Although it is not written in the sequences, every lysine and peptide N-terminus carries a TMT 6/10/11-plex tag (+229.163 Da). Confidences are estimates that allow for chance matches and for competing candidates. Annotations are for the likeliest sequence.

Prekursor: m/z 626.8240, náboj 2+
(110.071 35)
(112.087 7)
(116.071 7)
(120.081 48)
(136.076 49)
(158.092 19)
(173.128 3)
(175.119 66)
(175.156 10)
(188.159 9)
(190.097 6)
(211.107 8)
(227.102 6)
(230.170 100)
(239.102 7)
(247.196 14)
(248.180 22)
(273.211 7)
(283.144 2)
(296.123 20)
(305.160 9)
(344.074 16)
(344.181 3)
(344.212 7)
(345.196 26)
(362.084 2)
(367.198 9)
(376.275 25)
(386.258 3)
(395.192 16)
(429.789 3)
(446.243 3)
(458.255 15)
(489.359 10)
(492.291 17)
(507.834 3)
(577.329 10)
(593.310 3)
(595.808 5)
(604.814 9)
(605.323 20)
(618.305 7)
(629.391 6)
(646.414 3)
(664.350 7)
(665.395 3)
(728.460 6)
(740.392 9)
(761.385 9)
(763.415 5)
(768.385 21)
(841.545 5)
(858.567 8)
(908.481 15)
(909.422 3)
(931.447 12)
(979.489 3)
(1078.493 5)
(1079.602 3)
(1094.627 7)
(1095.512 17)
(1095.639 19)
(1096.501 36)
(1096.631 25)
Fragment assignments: 175.12 y1; 909.42 y6; 344.21 b1; 458.26 b2; 605.32 b3; 768.39 b4; 931.45 b5; 158.09 y1-NH3; 305.16 y2-NH3; 577.33 a3; 740.39 a4; 618.31 parent-NH3²⁺; 112.09 immonium R-NH3; 120.08 immonium F; 136.08 immonium Y; 230.17 tag ion
Candidate: NNFYYFR (confident)
Mods: only the fixed ones | Elemental formula: C58[13C]4H82N13[15N]O14 | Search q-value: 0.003 | Protein: WD repeat-containing protein, putative (PF3D7_1410300, Q8ILZ2) | Protein positions: 909-915 | Protein's organism: Plasmodium falciparum | Neutral mass: 1251.633 Da | Order not fixed by the main ion series: none

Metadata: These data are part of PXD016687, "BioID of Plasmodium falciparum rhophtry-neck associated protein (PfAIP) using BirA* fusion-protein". In terms of species, the sample is from Plasmodium falciparum. Sample details: material: schizont-infected erythrocytes; genotype: PfAIP-2xFKBP-GFP with mCherry-FRB-BirA* ligase; extract: streptavidin enrichment of biotinylated proteins; method: TMT labelling, nanoLC-MS/MS Q Exactive Plus, positive DDA; mixed samples: rapalog-treated and untreated. The protease used was trypsin.